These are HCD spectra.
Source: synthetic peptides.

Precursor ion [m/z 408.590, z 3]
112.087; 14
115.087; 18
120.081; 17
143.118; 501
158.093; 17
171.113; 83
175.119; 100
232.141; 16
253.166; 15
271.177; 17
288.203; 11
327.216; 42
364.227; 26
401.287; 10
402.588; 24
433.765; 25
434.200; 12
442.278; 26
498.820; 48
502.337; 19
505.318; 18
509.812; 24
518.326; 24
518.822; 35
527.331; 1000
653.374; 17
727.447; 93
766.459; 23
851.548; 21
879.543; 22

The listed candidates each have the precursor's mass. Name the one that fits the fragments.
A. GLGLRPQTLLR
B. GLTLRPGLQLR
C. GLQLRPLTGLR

A = GLGLRPQTLLR.

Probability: 99%
Peak identities: 112.087 imm(R-NH3); 143.118 a2; 158.093 y1-NH3; 171.113 b2; 175.119 y1; 271.177 y2-NH3; 288.203 y2; 327.216 int(GLR); 364.227 y6^2+; 401.287 y3; 402.588 prec-H2O^3+; 433.765 y7-NH3^2+; 442.278 y7^2+; 498.820 y8^2+; 502.337 y4; 518.326 y9-H2O^2+; 518.822 y9-NH3^2+; 527.331 y9^2+; 727.447 y6